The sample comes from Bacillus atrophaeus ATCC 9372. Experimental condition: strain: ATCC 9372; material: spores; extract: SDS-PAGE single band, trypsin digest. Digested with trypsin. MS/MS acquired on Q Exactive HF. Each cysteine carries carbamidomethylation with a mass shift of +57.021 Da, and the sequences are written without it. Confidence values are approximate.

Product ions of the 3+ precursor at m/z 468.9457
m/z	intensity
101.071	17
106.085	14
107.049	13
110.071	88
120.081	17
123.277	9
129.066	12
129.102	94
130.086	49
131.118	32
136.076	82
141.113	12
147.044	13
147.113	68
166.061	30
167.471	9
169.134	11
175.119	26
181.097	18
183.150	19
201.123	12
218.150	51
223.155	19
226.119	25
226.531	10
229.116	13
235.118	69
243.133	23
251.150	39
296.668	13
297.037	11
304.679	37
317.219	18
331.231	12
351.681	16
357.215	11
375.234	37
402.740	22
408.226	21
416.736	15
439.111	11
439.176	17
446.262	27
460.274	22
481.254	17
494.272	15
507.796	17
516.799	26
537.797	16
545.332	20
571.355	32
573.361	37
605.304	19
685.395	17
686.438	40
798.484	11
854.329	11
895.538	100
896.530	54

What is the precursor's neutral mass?
It is 1403.815 Da, since (m/z − 1.00728) × 3 gives that value.

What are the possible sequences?
HLKDPQIIEIAK
Estimated probability: 0.99

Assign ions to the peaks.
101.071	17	Q immonium
106.085	14	?
107.049	13	?
110.071	88	H immonium
120.081	17	?
123.277	9	?
129.066	12	?
129.102	94	y1-18
130.086	49	y1-17
131.118	32	?
136.076	82	?
141.113	12	?
147.044	13	?
147.113	68	y1
166.061	30	?
167.471	9	?
169.134	11	?
175.119	26	?
181.097	18	?
183.150	19	?
201.123	12	y2-17
218.150	51	y2
223.155	19	a2
226.119	25	?
226.531	10	?
229.116	13	?
235.118	69	?
243.133	23	?
251.150	39	b2
296.668	13	?
297.037	11	?
304.679	37	?
317.219	18	?
331.231	12	y3
351.681	16	b6-17^2
357.215	11	int LKD
375.234	37	?
402.740	22	?
408.226	21	b7-17^2
416.736	15	b7^2
439.111	11	?
439.176	17	?
446.262	27	?
460.274	22	y4
481.254	17	?
494.272	15	b4
507.796	17	?
516.799	26	?
537.797	16	b9^2
545.332	20	?
571.355	32	?
573.361	37	y5
605.304	19	?
685.395	17	?
686.438	40	y6
798.484	11	?
854.329	11	?
895.538	100	?
896.530	54	?
Likely co-fragmented peptide: ICPHPINPVTVR [z=3] - y1 175.12, y3 375.23, y5 571.36, y6 685.40, y7 798.48, y8 895.54